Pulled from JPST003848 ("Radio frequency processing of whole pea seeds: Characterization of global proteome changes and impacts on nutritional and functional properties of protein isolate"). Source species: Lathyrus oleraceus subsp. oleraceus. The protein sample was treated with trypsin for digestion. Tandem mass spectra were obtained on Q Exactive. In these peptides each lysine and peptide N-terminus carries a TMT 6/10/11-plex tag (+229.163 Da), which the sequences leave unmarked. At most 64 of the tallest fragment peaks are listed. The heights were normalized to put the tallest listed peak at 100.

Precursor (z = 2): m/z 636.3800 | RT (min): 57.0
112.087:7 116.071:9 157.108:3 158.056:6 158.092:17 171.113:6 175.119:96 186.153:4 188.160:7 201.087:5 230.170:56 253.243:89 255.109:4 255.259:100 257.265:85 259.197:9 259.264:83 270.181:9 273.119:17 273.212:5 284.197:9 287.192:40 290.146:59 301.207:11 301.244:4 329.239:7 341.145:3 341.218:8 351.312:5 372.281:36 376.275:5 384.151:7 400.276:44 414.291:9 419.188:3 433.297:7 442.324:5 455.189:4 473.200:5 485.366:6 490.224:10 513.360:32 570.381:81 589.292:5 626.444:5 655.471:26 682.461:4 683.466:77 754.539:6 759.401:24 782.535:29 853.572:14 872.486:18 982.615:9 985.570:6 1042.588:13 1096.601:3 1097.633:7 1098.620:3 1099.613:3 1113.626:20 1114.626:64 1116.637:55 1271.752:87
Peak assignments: 112.087 Imm-R-NH3, 157.108 y1-H2O, 158.092 y1-NH3, 171.113 int(IG), 175.119 y1, 201.087 int(AE), 230.170 whole tag, 259.197 a1, 270.181 int(GLV), 273.119 y2-NH3, 284.197 int(IIG), 287.192 b1, 290.146 y2, 341.218 int(GLVA), 372.281 a2, 400.276 b2, 419.188 y3, 473.200 y4-NH3, 485.366 a3, 490.224 y4, 513.360 b3, 570.381 b4, 589.292 y5, 655.471 a5, 683.466 b5, 754.539 a6, 759.401 y7, 782.535 b6, 853.572 b7, 872.486 y8, 982.615 b8, 985.570 y9, 1097.633 b9, 1271.752 p
Peptide matches:
1. GIIGLVAEDR, probability 99%
PTMs: only the fixed ones
Bond coverage: 9 of 9
Stretches of unproven order: none